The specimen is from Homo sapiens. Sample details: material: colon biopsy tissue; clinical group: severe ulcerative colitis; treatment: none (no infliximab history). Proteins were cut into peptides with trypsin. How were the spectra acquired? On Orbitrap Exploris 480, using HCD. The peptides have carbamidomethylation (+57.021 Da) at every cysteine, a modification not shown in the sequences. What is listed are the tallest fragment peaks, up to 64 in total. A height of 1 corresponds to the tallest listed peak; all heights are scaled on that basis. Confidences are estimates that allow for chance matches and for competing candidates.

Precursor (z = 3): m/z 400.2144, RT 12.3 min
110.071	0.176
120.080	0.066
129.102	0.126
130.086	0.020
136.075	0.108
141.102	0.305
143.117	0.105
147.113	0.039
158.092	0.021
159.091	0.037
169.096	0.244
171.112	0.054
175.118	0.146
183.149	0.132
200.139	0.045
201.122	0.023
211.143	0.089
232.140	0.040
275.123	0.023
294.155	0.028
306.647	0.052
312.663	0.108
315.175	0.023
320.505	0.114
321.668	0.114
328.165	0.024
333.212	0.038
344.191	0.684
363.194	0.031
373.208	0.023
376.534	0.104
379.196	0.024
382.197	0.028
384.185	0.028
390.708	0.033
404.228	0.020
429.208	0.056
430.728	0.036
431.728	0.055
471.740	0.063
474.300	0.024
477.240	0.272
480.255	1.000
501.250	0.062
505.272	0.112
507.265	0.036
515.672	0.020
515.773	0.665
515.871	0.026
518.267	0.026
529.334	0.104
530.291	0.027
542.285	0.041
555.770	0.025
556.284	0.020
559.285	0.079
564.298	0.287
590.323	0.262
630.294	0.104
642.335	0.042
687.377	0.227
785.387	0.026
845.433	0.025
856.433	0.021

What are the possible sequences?
APAPFRPASER 0.99

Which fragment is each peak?
175.12 is y(1); 559.29 is y(5); 431.73 is y(7)++; 480.26 is y(8)++; 320.51 is y(8)+++; 515.77 is y(9)++; 564.30 is y(10)++; 376.53 is y(10)+++; 169.10 is b(2); 158.09 is y(1)-NH3; 471.74 is y(8)-NH3++; 507.27 is y(9)-NH3++; 141.10 is a(2); 120.08 is immonium F